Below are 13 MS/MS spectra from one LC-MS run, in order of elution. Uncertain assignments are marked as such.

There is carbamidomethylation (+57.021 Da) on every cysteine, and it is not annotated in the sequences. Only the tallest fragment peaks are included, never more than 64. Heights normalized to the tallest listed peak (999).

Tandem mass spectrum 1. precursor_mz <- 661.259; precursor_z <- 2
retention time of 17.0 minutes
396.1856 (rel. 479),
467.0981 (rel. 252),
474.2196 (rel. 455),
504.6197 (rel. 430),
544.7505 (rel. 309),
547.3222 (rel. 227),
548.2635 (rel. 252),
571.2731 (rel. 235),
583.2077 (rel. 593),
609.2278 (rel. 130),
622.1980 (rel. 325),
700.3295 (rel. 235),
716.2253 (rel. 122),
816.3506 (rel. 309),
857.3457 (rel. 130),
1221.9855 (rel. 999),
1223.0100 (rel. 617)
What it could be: {"FDDEDEPPSDR": "possible"}
Annotation:
- y5+, 571.2731
- b5+, 622.1980
- y6+, 700.3295

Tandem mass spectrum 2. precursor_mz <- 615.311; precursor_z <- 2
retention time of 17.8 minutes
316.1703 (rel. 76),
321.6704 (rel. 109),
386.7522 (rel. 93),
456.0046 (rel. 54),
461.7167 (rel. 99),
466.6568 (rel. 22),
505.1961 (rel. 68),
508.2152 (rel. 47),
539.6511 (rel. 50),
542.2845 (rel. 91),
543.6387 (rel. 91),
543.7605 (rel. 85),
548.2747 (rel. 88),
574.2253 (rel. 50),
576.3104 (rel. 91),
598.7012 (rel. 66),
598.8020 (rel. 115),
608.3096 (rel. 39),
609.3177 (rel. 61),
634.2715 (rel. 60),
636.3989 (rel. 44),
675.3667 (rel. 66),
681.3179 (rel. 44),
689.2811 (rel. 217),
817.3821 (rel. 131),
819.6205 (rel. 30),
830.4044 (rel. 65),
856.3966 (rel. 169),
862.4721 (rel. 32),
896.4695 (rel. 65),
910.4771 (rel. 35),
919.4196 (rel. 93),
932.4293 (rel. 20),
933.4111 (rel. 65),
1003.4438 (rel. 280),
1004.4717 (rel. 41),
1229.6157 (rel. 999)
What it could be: {"LIADKPSHGYE": "confident"}
Chemical formula: C55H84N14O18
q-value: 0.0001
Protein: PadR-family transcriptional regulator (CCNA_03805, A0A0H3CG28)
Annotation:
- y4+, 505.1961
- y5-H2O+, 574.2253
- y6+, 689.2811
- y7+, 817.3821
- b8+, 862.4721
- y8+, 932.4293
- y9+, 1003.4438
- p+, 1229.6157

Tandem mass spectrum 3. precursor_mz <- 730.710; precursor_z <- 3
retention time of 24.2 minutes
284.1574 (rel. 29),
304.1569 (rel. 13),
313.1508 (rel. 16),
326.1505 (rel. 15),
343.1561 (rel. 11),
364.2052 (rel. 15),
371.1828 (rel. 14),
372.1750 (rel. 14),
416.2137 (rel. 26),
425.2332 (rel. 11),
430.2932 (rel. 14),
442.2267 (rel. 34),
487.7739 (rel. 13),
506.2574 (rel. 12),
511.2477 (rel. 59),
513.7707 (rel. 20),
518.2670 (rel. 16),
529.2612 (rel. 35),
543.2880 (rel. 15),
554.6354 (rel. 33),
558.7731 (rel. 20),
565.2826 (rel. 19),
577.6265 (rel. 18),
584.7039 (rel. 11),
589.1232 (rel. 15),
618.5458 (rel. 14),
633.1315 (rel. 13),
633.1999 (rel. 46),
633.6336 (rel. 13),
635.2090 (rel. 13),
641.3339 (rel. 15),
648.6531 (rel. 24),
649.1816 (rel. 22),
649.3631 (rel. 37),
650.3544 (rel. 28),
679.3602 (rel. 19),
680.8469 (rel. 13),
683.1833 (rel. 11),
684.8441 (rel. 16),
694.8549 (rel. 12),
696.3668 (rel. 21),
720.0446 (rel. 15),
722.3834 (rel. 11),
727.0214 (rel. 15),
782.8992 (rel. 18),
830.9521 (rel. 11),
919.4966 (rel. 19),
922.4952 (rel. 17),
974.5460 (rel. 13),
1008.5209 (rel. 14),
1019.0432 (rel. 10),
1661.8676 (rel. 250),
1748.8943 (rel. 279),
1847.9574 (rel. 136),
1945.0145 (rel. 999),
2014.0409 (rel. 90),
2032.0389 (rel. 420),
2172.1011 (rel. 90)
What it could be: {"SASPVSPPVSHPQPTYQPVSK": "probable"}
Chemical formula: C98H152N26O31
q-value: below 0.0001
Protein: Uncharacterized protein (CCNA_02091, A0A0H3C8X9)
Annotation:
- internal SPV, 284.1574
- b4+, 343.1561
- b5+, 442.2267
- b6-H2O+, 511.2477
- internal PPVSH, 518.2670
- b6+, 529.2612
- y11++, 641.3339
- b14++, 684.8441
- y14++, 782.8992
- y8+, 919.4966
- y15+, 1661.8676
- y16+, 1748.8943
- y17+, 1847.9574
- y18+, 1945.0145
- y19-H2O+, 2014.0409
- y19+, 2032.0389

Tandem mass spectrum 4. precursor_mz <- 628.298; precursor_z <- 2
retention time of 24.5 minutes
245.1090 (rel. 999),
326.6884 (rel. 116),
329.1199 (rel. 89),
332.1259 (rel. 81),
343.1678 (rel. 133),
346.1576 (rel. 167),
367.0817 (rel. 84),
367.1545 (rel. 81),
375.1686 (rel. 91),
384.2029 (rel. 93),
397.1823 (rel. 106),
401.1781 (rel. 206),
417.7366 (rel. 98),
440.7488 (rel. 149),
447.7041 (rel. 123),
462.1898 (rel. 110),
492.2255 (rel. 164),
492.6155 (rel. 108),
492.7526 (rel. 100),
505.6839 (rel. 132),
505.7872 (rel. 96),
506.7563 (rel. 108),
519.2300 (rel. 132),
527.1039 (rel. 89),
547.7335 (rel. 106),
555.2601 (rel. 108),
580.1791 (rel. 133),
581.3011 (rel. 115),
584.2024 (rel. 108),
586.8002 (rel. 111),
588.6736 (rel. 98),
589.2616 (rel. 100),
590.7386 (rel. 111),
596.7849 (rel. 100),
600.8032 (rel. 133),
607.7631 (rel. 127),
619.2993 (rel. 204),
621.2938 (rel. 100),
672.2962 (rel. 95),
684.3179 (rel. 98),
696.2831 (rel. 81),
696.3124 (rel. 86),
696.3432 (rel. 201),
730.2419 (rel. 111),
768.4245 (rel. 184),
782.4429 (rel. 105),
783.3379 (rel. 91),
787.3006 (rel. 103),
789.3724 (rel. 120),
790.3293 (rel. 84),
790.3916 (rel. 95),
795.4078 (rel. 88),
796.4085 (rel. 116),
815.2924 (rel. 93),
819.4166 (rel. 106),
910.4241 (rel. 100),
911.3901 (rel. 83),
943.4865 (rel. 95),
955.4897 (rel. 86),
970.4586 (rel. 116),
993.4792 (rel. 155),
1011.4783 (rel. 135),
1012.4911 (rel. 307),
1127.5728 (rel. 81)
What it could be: {"LPHYNAVDTPE": "likely"}
Annotation:
- y2+, 245.1090
- y3+, 346.1576
- p-H2O++, 619.2993
- b6+, 696.3432
- b7+, 795.4078
- b8+, 910.4241
- b9-H2O+, 993.4792
- b9+, 1011.4783

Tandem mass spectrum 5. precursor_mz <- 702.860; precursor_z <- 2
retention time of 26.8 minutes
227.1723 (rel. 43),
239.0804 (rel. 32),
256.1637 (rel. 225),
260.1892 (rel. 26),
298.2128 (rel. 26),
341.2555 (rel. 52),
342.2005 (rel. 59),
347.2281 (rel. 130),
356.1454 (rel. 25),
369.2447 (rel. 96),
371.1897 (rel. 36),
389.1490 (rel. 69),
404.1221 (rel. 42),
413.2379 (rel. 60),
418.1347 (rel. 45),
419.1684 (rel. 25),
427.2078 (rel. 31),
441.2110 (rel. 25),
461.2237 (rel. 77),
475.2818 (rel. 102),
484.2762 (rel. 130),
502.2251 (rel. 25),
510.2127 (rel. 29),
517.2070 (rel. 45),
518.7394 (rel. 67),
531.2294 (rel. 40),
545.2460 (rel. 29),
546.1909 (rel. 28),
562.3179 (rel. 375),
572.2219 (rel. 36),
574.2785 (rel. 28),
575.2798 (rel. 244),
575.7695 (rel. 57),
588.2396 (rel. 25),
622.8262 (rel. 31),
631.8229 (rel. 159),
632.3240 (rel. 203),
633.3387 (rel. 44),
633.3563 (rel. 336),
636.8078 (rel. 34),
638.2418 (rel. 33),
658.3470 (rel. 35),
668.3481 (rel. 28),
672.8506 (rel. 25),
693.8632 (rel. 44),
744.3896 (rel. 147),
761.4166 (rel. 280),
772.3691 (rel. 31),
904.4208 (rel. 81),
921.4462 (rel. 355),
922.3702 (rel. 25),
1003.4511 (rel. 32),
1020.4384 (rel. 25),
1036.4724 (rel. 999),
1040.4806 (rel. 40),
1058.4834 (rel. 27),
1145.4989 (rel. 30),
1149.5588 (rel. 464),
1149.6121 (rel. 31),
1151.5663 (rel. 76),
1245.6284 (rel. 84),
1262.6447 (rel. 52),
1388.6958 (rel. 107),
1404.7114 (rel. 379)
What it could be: {"AALLDCQASQSLK": "confident"}
Chemical formula: C58H101N17O21S
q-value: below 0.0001
Protein: L-serine dehydratase (CCNA_03206, A0A0H3CB11)
Annotation:
- b3+, 256.1637
- internal ALL, 298.2128
- a4+, 341.2555
- internal LLD, 342.2005
- y3+, 347.2281
- b4+, 369.2447
- internal LDC, 389.1490
- internal DCQ, 404.1221
- internal ALLD, 413.2379
- y8++, 461.2237
- y4+, 475.2818
- b5+, 484.2762
- internal LDCQ, 517.2070
- y9++, 518.7394
- y5+, 562.3179
- y10++, 575.2798
- y11-H2O++, 622.8262
- y11++, 631.8229
- y11++ M+1, 632.3240
- y6+, 633.3563
- y12-H2O++, 658.3470
- p-H2O++, 693.8632
- y7-NH3+, 744.3896
- y7+, 761.4166
- b7+, 772.3691
- y8-NH3+, 904.4208
- y8+, 921.4462
- y9+, 1036.4724
- b10-H2O+, 1040.4806
- b10+, 1058.4834
- y10+, 1149.5588
- y11-NH3+, 1245.6284
- y11+, 1262.6447
- p+, 1404.7114

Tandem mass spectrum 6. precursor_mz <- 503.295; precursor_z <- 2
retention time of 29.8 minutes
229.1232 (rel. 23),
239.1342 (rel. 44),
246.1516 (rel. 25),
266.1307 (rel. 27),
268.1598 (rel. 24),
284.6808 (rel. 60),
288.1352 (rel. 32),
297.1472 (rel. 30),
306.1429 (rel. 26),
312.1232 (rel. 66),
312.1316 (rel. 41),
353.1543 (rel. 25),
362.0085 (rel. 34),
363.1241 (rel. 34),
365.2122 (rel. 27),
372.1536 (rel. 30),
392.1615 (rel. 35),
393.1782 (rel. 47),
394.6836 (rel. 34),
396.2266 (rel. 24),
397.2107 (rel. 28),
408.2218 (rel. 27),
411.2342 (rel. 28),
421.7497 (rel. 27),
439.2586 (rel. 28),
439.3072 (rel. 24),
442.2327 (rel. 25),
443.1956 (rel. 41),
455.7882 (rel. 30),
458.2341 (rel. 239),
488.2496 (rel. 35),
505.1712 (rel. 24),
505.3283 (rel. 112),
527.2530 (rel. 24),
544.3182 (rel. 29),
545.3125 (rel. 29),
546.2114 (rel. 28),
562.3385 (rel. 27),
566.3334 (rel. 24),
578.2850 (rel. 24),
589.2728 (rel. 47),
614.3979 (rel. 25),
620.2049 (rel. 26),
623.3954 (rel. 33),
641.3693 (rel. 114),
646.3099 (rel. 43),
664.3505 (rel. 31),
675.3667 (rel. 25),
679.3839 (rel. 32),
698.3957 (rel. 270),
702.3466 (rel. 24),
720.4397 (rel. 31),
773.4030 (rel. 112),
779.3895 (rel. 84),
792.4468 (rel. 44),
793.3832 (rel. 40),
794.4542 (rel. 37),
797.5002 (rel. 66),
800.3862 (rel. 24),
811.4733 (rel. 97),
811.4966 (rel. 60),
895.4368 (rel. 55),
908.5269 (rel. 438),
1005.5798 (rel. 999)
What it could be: {"PPIGPALGQR": "confident"}
Chemical formula: C45H76N14O12
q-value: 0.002
Protein: Large ribosomal subunit protein uL11 (rplK, B8H0P4)
Annotation:
- b4+, 365.2122
- y5+, 544.3182
- y6+, 641.3693
- y7+, 698.3957
- y8-NH3+, 794.4542
- y8+, 811.4733
- y9+, 908.5269
- p+, 1005.5798

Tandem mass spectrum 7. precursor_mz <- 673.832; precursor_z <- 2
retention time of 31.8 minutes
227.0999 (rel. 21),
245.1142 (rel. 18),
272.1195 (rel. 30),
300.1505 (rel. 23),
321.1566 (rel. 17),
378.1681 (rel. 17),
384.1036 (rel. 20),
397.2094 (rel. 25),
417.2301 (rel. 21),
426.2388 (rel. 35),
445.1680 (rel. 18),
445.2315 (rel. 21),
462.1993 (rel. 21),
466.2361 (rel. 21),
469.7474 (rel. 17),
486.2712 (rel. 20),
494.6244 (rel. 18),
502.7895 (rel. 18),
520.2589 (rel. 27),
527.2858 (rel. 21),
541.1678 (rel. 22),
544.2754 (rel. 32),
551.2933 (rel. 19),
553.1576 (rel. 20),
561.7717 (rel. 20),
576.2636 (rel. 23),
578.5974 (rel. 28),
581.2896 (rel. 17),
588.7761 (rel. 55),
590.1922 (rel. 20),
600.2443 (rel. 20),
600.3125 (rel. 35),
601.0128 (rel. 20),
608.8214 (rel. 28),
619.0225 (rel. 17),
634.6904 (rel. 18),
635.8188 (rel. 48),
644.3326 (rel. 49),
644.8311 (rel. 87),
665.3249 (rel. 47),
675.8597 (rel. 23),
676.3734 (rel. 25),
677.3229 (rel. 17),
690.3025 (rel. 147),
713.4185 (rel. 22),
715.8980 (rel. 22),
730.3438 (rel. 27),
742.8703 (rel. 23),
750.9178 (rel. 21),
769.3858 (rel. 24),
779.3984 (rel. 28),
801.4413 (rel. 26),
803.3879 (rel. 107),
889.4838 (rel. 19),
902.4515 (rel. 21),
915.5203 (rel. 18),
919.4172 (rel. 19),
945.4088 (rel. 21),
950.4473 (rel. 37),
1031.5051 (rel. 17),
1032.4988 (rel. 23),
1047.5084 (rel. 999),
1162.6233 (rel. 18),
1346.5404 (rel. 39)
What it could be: {"GLEPFINDDQAK": "confident"}
Chemical formula: C59H91N15O21
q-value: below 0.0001
Protein: Metal-dependent hydrolase (CCNA_02012, A0A0H3C8R5)
Annotation:
- internal EP, 227.0999
- b3+, 300.1505
- b4+, 397.2094
- b5+, 544.2754
- y5+, 576.2636
- y10++, 588.7761
- p-NH3++, 665.3249
- y6+, 690.3025
- y7+, 803.3879
- y8+, 950.4473
- y9+, 1047.5084

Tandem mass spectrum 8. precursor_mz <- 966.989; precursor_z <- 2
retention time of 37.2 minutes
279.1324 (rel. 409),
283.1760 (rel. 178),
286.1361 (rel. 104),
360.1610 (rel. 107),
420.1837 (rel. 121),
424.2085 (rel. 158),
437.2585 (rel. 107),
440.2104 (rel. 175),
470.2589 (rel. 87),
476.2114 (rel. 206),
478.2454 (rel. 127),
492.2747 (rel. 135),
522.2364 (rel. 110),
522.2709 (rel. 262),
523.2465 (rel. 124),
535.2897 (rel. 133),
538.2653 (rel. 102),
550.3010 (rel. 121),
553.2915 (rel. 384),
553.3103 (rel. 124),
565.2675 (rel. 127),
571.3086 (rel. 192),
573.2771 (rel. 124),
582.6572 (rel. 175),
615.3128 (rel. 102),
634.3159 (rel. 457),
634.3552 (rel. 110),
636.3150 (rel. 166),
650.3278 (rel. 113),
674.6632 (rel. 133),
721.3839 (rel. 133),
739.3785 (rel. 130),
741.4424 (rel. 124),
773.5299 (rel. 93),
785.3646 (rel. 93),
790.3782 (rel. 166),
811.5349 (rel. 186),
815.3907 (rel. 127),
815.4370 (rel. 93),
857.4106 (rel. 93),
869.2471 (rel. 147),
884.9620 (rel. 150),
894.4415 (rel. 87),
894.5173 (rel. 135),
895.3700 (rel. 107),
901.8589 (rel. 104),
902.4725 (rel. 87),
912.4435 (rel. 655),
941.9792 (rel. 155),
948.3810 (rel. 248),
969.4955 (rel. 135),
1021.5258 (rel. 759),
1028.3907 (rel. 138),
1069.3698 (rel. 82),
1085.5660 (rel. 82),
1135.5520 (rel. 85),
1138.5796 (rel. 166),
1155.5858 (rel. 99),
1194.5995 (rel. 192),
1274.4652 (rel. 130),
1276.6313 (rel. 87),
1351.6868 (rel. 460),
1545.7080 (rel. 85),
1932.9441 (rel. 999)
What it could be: {"TTTPVAPAPGQPPPDNLPY": "probable"}
Chemical formula: C88H133N21O28
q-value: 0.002
Protein: Multimodular transpeptidase-transglycosylase PbpC (pbpC, A0A0H3CES2)
Annotation:
- y2+, 279.1324
- b3-H2O+, 286.1361
- internal PDNL, 440.2104
- b6-H2O+, 553.2915
- b6+, 571.3086
- internal PPPDNL, 634.3159
- b8-H2O+, 721.3839
- y7+, 815.3907
- y8-H2O+, 894.4415
- y8+, 912.4435
- b11+, 1021.5258

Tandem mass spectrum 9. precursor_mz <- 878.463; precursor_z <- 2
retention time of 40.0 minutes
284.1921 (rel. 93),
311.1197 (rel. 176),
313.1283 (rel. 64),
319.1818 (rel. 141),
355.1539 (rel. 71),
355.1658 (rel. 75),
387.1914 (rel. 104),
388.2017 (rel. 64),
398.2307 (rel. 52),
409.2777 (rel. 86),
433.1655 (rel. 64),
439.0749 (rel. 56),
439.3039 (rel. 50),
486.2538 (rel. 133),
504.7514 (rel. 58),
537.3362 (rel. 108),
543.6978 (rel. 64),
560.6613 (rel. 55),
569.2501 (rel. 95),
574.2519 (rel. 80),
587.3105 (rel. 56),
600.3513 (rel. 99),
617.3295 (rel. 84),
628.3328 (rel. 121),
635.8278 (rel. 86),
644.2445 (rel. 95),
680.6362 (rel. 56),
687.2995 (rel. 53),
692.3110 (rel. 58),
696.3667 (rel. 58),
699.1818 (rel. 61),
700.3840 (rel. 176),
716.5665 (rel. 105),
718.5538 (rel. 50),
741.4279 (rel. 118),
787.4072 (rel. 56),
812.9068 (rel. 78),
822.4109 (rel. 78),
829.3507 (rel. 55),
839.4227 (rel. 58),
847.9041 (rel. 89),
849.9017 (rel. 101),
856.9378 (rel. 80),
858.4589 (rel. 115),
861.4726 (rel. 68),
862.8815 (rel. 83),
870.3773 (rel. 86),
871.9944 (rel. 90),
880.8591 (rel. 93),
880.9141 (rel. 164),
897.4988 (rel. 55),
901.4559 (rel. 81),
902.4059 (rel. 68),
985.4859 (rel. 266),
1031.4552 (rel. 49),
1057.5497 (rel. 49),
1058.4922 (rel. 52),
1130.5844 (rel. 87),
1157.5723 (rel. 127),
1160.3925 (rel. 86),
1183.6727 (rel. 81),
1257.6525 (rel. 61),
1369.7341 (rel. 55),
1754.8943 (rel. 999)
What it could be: {"IIGDSITAEDIGALPDR": "confident"}
Chemical formula: C75H126N20O28
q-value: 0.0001
Protein: TonB-dependent receptor (CCNA_02895, A0A0H3CBQ7)
Annotation:
- b3+, 284.1921
- y3+, 387.1914
- b5+, 486.2538
- y6+, 628.3328
- y12++, 635.8278
- b7+, 700.3840
- y7+, 741.4279
- y16-H2O++, 812.9068
- y8-NH3+, 839.4227
- y9+, 985.4859
- y11+, 1157.5723
- b14+, 1369.7341

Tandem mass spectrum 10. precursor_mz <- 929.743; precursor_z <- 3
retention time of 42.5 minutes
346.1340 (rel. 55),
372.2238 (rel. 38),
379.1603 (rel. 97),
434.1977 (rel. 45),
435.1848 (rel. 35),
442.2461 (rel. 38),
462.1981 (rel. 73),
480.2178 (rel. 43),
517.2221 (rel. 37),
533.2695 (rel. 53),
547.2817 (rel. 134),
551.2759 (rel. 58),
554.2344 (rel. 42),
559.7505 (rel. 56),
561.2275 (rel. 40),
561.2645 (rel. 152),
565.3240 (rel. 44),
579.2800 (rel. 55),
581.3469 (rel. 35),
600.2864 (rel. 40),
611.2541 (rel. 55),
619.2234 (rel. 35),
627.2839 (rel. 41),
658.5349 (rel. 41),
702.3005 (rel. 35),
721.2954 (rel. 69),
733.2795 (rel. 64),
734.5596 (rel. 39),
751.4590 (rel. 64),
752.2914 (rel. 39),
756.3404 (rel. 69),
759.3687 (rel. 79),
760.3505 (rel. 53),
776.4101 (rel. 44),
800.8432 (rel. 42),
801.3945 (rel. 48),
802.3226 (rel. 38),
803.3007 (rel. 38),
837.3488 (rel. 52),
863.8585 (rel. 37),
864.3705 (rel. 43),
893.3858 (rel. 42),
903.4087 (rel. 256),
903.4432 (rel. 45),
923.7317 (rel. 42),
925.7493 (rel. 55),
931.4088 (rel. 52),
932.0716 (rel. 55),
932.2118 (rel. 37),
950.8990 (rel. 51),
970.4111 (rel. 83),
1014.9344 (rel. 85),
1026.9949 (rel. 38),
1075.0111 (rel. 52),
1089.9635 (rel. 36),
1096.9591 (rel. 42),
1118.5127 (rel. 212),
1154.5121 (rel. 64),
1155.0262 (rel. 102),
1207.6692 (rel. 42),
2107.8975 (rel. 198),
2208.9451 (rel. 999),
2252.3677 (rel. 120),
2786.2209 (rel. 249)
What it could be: {"YTNTVTGLTYATDVMGASGSPDVSADR with a potassium ion in place of a proton (+37.956 Da) (unlocalised)": "possible"}
Annotation:
- b3+, 379.1603
- b4-H2O+, 462.1981
- b4+, 480.2178
- y5+, 547.2817
- y12++, 559.7505
- b5-H2O+, 561.2645
- b5+, 579.2800
- y7+, 759.3687
- y17++, 837.3488
- y9+, 903.4087
- p-H2O+++, 923.7317
- y12+, 1118.5127
- y23++, 1154.5121
- y21+, 2107.8975
- y22+, 2208.9451

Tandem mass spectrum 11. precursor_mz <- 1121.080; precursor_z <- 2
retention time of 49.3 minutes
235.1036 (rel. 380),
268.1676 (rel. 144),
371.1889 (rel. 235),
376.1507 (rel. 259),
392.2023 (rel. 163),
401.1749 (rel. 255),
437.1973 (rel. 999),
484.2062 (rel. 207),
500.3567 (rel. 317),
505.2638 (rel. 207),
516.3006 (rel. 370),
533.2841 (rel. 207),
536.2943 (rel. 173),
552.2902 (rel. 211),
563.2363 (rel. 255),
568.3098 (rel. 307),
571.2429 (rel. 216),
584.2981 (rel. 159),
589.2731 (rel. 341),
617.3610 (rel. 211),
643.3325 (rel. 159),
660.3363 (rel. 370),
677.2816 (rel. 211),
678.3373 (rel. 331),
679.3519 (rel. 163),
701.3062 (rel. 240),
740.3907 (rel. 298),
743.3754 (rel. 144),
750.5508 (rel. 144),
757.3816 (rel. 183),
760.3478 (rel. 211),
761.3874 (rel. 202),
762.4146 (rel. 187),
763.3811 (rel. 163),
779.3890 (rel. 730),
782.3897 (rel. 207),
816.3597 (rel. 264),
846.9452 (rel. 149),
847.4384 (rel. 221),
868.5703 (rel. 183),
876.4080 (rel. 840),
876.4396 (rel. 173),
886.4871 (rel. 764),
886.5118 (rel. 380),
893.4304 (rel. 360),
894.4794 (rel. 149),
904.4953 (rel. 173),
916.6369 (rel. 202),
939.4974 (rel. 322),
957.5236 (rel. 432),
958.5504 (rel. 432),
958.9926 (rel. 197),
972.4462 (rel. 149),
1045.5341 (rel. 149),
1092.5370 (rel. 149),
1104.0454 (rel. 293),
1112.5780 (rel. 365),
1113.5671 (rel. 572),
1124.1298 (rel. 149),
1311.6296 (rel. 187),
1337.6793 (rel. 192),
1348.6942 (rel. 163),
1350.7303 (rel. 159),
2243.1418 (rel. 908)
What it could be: {"TTYAIQTNPFFAPATTLQQK": "probable"}
Chemical formula: C103H157N25O31
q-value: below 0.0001
Protein: TonB-dependent receptor (CCNA_02048, A0A0H3C9P0)
Annotation:
- internal PATT, 371.1889
- b4+, 437.1973
- b6+, 678.3373
- b7+, 779.3890
- y8+, 886.4871
- b8+, 893.4304
- y9+, 957.5236

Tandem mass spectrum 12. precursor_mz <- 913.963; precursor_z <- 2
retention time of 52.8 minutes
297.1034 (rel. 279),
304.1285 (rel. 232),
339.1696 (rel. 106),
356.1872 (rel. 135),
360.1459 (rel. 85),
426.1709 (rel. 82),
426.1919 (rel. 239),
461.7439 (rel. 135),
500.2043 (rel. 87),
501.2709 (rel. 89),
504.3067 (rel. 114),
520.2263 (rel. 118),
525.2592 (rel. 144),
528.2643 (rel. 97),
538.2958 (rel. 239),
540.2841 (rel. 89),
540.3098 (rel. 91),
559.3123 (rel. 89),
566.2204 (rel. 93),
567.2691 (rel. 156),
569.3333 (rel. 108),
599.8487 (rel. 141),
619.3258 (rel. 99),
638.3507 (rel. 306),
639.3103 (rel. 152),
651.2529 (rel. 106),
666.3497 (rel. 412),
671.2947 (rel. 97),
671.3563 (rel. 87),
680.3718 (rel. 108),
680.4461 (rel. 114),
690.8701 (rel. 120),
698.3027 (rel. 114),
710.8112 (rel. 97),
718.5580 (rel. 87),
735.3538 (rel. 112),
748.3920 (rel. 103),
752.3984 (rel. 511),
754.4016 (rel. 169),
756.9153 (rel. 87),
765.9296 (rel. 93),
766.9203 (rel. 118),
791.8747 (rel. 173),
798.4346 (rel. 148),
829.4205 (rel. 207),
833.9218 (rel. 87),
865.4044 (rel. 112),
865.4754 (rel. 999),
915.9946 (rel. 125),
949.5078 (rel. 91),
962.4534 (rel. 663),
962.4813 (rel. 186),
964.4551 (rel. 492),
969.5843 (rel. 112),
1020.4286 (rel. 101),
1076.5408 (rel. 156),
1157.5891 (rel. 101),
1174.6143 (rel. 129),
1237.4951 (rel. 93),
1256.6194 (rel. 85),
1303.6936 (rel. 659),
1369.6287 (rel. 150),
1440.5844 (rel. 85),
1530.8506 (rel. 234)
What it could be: {"NIPNVDVLPNAGLNVYD": "likely"}
Annotation:
- y2+, 297.1034
- b5+, 538.2958
- internal PNVDVL, 638.3507
- b7-NH3+, 735.3538
- b7+, 752.3984
- y8+, 865.4044
- b8+, 865.4754
- y9+, 962.4534
- y11-NH3+, 1157.5891
- y11+, 1174.6143
- b15+, 1530.8506

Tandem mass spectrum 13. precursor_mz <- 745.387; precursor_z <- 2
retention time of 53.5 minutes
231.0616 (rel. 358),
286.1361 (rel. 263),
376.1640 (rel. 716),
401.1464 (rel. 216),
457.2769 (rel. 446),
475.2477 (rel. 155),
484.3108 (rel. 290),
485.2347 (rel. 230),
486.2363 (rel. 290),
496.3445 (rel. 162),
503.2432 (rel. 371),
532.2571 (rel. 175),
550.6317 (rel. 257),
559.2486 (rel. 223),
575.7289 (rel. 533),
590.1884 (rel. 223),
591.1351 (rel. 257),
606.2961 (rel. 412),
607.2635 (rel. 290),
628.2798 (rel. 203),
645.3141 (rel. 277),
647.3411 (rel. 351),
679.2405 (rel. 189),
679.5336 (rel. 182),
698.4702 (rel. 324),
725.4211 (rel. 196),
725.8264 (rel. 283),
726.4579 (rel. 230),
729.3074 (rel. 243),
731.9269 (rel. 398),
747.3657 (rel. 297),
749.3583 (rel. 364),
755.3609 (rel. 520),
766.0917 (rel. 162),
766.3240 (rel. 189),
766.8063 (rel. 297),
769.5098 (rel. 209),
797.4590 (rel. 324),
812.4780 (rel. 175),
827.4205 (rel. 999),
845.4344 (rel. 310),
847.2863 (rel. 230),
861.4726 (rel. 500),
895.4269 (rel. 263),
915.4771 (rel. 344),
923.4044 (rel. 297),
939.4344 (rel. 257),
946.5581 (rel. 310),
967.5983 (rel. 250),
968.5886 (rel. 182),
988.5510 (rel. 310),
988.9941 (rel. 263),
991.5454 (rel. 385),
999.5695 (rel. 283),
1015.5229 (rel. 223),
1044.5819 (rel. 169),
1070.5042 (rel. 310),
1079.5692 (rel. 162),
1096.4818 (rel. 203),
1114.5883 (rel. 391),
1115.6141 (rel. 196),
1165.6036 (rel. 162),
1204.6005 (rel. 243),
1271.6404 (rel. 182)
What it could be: {"SSQSITQIIGVIDE": "likely"}
Annotation:
- y3+, 376.1640
- y4+, 475.2477
- b5-H2O+, 485.2347
- b5+, 503.2432
- y5+, 532.2571
- b8-H2O+, 827.4205
- b8+, 845.4344
- b10+, 1015.5229
- b11+, 1114.5883

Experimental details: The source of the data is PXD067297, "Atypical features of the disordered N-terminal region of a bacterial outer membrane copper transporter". The biological source of the sample is Caulobacter vibrioides NA1000. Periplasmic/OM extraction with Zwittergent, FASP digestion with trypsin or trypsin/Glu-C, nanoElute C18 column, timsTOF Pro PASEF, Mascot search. Conditions of this sample: strain: NA1000; medium: PYE. The protease used was trypsin. Data acquired on timsTOF Pro.